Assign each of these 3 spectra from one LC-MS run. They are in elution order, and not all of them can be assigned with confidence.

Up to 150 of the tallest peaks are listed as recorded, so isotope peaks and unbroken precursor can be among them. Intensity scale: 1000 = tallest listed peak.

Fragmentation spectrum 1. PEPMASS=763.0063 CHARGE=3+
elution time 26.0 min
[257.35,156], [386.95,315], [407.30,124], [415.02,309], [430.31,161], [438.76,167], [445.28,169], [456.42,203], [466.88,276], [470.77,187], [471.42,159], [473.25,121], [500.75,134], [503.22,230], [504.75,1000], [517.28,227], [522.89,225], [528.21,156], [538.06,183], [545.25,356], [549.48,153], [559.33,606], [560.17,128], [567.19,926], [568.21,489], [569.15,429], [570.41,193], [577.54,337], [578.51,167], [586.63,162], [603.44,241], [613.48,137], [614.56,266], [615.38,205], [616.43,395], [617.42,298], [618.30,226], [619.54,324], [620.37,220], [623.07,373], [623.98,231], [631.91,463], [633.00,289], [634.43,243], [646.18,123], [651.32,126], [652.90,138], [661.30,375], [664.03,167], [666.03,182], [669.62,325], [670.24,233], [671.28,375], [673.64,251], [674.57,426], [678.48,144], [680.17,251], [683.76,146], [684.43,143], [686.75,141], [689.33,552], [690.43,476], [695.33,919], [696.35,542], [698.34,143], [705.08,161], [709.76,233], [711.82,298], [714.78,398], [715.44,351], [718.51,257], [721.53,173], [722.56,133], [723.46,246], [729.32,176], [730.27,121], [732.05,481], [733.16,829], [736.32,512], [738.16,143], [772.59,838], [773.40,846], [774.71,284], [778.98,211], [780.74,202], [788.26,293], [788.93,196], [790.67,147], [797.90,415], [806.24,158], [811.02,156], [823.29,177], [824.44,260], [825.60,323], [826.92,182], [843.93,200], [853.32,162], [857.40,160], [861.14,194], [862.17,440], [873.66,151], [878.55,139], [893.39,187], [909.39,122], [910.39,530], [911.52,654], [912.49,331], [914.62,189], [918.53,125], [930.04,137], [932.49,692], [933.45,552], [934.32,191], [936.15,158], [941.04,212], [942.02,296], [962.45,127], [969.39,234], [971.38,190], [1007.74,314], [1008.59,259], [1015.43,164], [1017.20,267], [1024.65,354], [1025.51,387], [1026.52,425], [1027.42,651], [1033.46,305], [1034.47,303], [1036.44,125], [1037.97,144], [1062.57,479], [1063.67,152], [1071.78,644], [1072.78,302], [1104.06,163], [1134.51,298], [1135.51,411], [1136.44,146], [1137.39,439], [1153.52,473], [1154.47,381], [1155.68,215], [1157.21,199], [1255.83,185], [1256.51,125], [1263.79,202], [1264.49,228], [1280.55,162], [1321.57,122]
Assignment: C(cam)LRGEGVC(cam)TTQN(deam)SQQC(cam)M(ox)LK
Posterior probability: 0.70
Runners-up: C(cam)LRGEGVC(cam)TTQNSQQC(cam)M(ox)LK selected as M+1 (prob. 0.05); C(cam)LRGEGVC(cam)TTQNSQ(deam)QC(cam)M(ox)LK (prob. 0.05); none of these (prob. 0.20)
Peak annotations under the best match:
mz,ion
567.19,y(4)
695.33,y(5)
772.59,b(7)
733.16,b(13)(2+)
932.49,b(8)
689.33,b(12)(2+)
696.35,y(5)+i
910.39,y(7)
1153.52,y(9)
631.91,b(11)(2+)
616.43,b(5)
1025.51,y(8)
1154.47,y(9)+i
577.54,y(9)(2+)
386.95,b(7)(2+)
1007.74,y(17)(2+)
1033.46,b(9)
1134.51,b(10)
466.88,b(8)(2+)
517.28,b(9)(2+)
941.04,b(16)(2+)
861.14,b(15)(2+)
823.29,y(6)
430.31,b(3)
678.48,y(11)(2+)
407.30,y(3)

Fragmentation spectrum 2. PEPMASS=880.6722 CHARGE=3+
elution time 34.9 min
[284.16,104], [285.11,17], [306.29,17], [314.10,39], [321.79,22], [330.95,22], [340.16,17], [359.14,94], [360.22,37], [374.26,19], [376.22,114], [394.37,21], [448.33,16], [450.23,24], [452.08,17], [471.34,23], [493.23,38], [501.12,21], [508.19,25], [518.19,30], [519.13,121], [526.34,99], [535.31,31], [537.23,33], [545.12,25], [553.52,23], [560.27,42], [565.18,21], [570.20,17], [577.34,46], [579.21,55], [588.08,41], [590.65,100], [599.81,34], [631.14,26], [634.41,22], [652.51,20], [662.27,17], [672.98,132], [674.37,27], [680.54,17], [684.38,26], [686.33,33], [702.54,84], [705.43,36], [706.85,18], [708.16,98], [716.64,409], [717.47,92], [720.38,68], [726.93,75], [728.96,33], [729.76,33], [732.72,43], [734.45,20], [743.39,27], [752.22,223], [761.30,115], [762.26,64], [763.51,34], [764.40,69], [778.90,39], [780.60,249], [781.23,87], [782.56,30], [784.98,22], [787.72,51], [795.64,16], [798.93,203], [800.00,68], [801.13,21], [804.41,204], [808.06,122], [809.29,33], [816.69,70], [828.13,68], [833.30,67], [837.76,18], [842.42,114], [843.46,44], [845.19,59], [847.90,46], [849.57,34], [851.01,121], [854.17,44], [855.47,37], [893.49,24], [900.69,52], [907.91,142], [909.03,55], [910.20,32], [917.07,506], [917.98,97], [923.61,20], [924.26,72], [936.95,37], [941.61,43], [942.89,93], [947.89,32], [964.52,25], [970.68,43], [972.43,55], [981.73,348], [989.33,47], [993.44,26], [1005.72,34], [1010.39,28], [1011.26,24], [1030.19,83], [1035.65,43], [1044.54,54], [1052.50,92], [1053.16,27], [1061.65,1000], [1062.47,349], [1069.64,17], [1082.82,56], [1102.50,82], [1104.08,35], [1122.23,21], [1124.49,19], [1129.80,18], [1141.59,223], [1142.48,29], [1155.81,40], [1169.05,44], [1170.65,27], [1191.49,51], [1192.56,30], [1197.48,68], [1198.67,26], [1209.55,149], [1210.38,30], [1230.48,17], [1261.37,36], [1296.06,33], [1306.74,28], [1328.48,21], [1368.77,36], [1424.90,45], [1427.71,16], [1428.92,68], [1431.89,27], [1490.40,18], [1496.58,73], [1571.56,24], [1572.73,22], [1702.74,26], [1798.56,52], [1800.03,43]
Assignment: C(pyrocam)SAGC(cam)C(cam)EDSQASM(ox)QQVHQC(cam)IER
Posterior probability: 0.70
Runners-up: none of these (prob. 0.30)
Peak annotations:
mz,ion
1061.65,y(17)(2+)
917.07,y(15)(2+)
716.64,y(11)(2+)
981.73,y(16)(2+)
780.60,y(19)(3+)
752.22,y(12)(2+)
1141.59,y(18)(2+)
804.41,y(20)(3+)
907.91,y(15)-H2O(2+)
672.98,y(10)(2+)
519.13,b(5)
761.30,y(18)(3+)
842.42,y(6)
284.16,b(3)-H2O
359.14,b(4)
1052.50,y(8)-NH3 or y(17)-H2O(2+)
1798.56,b(16)
577.34,y(4)
1169.05,b(20)(2+)
843.46,y(6)+i
941.61,y(7)
560.27,y(4)-NH3
705.43,y(5)
1010.39,b(9)
1571.56,b(14)
1572.73,b(14)+i
501.12,b(5)-H2O

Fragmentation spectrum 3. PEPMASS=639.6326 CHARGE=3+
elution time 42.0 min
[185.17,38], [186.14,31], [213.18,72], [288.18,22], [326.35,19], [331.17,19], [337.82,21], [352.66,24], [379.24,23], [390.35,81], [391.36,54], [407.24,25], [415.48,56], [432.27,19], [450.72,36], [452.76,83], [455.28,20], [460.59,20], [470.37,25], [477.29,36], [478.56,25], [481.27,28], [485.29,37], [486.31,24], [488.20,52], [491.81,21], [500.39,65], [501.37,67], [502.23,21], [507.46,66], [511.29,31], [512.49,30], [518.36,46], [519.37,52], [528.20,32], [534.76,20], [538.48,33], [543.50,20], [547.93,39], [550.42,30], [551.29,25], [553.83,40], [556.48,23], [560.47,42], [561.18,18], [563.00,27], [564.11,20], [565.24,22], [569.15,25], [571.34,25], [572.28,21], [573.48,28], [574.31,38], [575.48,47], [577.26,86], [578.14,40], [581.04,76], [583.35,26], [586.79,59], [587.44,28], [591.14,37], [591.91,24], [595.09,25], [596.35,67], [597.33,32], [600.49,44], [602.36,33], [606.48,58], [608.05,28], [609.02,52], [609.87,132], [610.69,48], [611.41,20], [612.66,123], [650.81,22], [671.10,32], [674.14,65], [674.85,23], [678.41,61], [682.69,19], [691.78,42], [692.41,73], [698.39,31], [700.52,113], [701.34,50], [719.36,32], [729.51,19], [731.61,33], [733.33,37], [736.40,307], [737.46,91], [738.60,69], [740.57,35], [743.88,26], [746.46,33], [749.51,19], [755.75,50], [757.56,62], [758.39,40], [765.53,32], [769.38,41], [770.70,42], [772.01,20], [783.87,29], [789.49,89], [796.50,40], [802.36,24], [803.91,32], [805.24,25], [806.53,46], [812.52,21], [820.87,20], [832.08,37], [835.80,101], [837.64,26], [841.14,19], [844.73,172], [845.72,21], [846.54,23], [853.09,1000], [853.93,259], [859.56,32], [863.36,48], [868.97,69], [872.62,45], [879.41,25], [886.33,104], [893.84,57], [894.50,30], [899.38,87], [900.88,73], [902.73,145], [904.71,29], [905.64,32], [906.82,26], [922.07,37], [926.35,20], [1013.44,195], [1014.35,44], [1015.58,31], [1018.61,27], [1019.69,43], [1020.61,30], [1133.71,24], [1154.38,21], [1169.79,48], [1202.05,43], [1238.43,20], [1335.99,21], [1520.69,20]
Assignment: IVKETEGM(ox)NYW(diox)QGWK
Posterior probability: 0.90
Runners-up: -
Molecular formula: C86H125N21O27S; Calculated monoisotopic mass: 1915.8774 Da; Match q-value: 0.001
Peak annotations:
mz,ion
853.09,y(13)(2+)
736.40,y(5)
1013.44,y(7)
844.73,y(13)-NH3(2+)
902.73,y(14)(2+)
700.52,b(6) or b(11)(2+)
886.33,b(14)(2+) or b(8)-H2O
737.46,y(5)+i
899.38,y(6)
452.76,b(8)(2+)
390.35,y(3)
213.18,b(2)
757.56,b(7)
518.36,y(4)
1014.35,y(7)+i
1018.61,b(9)
571.34,b(5)
470.37,b(4)

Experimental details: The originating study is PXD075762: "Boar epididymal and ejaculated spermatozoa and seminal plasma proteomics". The sample material stems from Sus scrofa domesticus. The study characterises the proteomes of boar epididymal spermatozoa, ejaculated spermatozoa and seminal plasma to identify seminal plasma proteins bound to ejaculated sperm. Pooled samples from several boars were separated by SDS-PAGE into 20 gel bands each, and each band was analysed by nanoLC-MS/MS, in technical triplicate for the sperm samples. Experimental condition: strain: Pietrain; material: ejaculated spermatozoa; health: mature fertile; fraction: gel band 17; extract: SDS extraction, SDS-PAGE in-gel tryptic digest. The enzyme used for digestion was trypsin. Fragment spectra were generated by CID and measured on LTQ Orbitrap Velos. Low-resolution MS/MS; allow 0.5 m/z on fragment masses.